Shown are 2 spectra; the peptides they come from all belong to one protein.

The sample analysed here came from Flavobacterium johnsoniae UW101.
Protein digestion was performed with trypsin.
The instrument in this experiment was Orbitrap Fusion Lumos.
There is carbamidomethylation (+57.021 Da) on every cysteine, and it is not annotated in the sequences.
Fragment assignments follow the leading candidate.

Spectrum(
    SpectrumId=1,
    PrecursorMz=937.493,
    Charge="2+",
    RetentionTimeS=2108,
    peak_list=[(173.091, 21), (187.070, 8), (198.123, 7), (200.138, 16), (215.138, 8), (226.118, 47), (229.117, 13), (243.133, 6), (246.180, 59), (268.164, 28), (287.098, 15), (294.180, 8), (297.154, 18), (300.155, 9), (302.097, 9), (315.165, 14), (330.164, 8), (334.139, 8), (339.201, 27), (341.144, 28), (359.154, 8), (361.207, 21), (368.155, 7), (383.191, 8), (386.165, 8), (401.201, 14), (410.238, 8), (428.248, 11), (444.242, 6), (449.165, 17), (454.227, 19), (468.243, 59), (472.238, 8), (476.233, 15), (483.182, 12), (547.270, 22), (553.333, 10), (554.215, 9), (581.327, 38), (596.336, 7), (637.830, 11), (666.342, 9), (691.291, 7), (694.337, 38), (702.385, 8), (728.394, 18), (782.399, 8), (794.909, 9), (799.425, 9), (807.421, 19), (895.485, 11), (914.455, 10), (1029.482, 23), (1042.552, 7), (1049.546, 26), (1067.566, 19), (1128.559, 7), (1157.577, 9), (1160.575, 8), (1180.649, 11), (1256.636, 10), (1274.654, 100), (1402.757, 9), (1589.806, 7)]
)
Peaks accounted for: 173.091 (b2), 187.070 (internal-N[+0.9840]A), 198.123 (internal-PQ-CO), 200.138 (internal-AK), 215.138 (internal-TI), 226.118 (internal-PQ), 229.117 (internal-IN[+0.9840]), 243.133 (internal-LE), 246.180 (y2), 268.164 (b3-H2O), 300.155 (internal-IN[+0.9840]A), 302.097 (internal-ADD), 315.165 (internal-N[+0.9840]AK), 330.164 (internal-TIN[+0.9840]), 334.139 (internal-FAD), 339.201 (internal-PQL), 361.207 (y3), 383.191 (b4-H2O), 401.201 (b4), 428.248 (internal-IN[+0.9840]AK), 444.242 (a5), 449.165 (internal-FADD), 454.227 (b5-H2O), 468.243 (internal-PQLE), 472.238 (b5), 476.233 (y4), 547.270 (y5), 581.327 (internal-PQLEI), 637.830 (y11^2), 694.337 (y6), 728.394 (y13-H2O^2), 794.909 (y14^2), 807.421 (y7), 1049.546 (y9), 1067.566 (b10), 1160.575 (y10-NH3), 1180.649 (b11), 1256.636 (y11-H2O), 1274.654 (y11), 1402.757 (y12)
Match: ATIN[+0.9840]AKPQLEIFADDVK (high)

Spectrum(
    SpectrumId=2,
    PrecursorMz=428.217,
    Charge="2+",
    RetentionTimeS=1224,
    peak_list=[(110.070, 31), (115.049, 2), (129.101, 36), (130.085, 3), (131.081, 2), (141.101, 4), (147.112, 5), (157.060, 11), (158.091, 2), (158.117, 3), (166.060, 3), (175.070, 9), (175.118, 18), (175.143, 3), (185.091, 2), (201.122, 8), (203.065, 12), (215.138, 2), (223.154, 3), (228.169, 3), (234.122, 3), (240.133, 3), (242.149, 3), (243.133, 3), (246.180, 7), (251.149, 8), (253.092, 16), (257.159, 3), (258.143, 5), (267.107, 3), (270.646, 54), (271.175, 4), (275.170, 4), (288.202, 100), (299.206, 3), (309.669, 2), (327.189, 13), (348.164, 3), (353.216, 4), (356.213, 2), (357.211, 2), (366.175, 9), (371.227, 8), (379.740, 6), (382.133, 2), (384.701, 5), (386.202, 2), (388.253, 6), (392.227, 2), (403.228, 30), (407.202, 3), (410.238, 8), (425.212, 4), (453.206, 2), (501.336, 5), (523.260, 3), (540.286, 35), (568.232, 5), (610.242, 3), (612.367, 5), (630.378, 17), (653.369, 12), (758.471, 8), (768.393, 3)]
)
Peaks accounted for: 110.070 (immonium H), 158.091 (y1-NH3), 175.070 (a2), 175.118 (y1), 203.065 (b2), 223.154 (internal-LH-CO), 251.149 (internal-LH), 253.092 (internal-HD), 270.646 (y4^2), 271.175 (y2-NH3), 288.202 (y2), 327.189 (y5^2), 366.175 (internal-DLH), 384.701 (y6^2), 386.202 (y3-NH3), 403.228 (y3), 425.212 (a4), 453.206 (b4), 523.260 (y4-NH3), 540.286 (y4), 568.232 (b5), 653.369 (y5), 768.393 (y6)
Match: SDLHDIR (high)

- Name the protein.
  FeS assembly protein SufD (Fjoh_1180, A5FKQ4).

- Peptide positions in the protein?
  SDLHDIR (22-28), ATINAKPQLEIFADDVK (353-369).

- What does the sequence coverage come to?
  Of the 438 residues in the protein, the peptides cover 24, or 5%.